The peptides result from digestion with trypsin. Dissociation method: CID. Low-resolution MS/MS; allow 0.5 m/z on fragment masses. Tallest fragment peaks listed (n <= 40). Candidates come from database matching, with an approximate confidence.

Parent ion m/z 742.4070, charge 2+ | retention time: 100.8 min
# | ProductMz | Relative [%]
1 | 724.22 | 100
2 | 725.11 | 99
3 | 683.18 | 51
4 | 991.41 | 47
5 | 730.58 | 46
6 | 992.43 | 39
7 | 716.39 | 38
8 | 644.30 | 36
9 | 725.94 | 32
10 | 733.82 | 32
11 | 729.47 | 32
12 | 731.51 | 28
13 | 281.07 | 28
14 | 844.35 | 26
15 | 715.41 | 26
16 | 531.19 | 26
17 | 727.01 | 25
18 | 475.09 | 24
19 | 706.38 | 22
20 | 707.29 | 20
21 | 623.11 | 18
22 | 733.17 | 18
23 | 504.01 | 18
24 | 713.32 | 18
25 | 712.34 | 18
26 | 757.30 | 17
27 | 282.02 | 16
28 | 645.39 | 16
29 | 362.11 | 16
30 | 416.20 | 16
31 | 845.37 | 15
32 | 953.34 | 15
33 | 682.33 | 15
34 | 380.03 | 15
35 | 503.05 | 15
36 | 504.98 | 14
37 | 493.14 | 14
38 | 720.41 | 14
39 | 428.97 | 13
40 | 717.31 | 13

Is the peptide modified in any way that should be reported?
None to report.

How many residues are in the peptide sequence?
Residue count: 13.

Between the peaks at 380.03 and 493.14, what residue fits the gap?
A difference of 113.11 is observed; it matches leucine or isoleucine (L/I), residue mass 113.08.

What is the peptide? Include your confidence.
DYTIFSLIDGLVK
Assignment confidence: high

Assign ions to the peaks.
416.20 y4, 531.19 y5, 644.30 y6, 757.30 y7, 844.35 y8, 991.41 y9, 380.03 b3, 493.14 b4, 953.34 b8, 475.09 b4-H2O, 733.17 parent-H2O^2, 645.39 y6 isotope, 845.37 y8 isotope